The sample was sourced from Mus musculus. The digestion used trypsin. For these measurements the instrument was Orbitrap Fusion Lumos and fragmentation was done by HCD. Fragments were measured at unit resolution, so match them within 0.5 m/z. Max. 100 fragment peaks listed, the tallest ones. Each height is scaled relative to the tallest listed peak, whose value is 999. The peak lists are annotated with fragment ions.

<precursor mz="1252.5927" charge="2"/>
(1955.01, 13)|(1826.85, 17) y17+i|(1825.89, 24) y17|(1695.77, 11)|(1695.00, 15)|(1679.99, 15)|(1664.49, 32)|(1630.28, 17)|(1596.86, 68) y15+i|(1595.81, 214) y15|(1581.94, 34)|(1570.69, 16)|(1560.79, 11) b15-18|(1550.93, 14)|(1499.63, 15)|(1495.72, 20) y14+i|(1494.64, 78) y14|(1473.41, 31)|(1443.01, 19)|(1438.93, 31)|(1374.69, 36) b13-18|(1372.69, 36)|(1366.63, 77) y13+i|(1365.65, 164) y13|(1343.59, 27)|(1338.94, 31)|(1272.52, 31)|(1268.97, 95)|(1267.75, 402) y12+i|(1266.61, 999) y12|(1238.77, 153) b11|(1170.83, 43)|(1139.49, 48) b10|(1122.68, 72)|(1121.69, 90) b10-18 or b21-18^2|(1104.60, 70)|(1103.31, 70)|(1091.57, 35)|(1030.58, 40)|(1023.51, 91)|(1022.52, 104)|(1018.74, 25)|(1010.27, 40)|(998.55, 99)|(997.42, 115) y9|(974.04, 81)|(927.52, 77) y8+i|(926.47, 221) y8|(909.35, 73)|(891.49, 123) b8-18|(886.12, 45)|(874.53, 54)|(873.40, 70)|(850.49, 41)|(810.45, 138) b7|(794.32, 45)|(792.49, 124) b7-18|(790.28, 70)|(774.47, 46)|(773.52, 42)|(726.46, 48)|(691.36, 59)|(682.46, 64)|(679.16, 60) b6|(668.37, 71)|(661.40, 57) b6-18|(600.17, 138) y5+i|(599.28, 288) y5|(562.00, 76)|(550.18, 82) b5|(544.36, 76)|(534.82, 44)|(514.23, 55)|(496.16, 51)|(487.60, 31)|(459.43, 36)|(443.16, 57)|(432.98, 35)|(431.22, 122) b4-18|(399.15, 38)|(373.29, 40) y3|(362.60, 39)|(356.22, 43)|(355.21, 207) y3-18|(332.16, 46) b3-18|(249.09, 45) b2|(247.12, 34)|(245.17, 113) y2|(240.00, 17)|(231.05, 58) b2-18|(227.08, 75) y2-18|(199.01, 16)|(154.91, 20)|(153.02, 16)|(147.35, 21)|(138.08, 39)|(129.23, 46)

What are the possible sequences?
TFTVTEMVTEVPGDAPTEPEKPE (firm, 99%)

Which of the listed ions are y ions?
y2, y3, y5, y8, y9, y12, y13, y14, y15 and y17.

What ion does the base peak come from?
The ion y12 gives the peak at m/z 1266.61; it corresponds to the last 12 residues (PGDAPTEPEKPE), charge 1+.

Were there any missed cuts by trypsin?
None were missed.

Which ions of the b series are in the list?
b2, b5, b6, b7, b10 and b11.